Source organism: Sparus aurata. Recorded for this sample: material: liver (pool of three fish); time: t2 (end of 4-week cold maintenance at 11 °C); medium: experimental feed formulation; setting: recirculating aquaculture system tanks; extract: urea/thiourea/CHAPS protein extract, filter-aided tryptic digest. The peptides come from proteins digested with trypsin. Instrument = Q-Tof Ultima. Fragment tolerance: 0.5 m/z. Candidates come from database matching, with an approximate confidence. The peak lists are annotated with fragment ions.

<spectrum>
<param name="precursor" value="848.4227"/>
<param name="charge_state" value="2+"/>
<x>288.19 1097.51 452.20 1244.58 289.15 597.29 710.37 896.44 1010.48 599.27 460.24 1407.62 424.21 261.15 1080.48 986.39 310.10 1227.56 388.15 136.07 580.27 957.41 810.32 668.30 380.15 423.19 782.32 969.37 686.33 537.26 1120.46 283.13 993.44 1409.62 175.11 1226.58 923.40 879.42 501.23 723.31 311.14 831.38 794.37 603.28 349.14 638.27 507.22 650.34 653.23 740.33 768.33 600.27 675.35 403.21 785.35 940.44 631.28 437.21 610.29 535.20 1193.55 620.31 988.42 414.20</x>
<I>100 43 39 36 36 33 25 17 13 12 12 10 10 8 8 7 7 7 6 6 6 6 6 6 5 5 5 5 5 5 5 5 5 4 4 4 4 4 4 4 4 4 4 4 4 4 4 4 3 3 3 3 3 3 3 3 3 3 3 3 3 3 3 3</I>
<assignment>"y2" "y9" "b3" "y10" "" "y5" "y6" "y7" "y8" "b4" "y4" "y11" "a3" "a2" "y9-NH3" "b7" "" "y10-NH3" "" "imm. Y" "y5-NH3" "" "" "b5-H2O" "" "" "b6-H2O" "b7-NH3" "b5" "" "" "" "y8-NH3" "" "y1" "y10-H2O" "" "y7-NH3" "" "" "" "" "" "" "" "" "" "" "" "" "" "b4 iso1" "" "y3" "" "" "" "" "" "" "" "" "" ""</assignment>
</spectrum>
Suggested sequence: (fo)-FLYFSNWLHGDIR (fairly high)
Formula: C82H110N20O20 | Precursor error: +6.1 ppm | Matched intensity: 71% | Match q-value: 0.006 | Protein: Methanethiol oxidase (SELENBP1, A0A671U4Y0) | Protein's organism: Sparus aurata | Stretches of unproven order: F1-L2